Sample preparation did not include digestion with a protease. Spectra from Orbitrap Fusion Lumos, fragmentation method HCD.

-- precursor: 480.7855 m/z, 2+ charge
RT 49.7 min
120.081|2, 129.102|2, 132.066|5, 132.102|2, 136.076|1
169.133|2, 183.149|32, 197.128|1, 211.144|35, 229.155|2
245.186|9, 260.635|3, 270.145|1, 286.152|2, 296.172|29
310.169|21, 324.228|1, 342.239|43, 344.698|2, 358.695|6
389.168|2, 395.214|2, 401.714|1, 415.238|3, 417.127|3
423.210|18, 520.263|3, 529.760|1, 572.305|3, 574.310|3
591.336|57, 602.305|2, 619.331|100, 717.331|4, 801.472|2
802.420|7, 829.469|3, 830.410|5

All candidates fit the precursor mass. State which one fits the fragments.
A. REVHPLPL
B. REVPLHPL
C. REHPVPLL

Answer: C
Matching the b and y ions to the spectrum gives 8 for A, 5 for B and 12 for C.

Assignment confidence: almost certain
Peaks accounted for: y1 (132.102), y2 (245.186), y3 (342.239), b2 (286.152), b3 (423.210), b4 (520.263), b4(2+) (260.635), b5 (619.331), b5(2+) (310.169), b6(2+) (358.695), b7 (829.469), b7(2+) (415.238), y3-18 (324.228), b5-17 (602.305), a3 (395.214), a5 (591.336), a7 (801.472), int PV-28 (169.133), int PL-28 (183.149), int PV (197.128), int PL (211.144)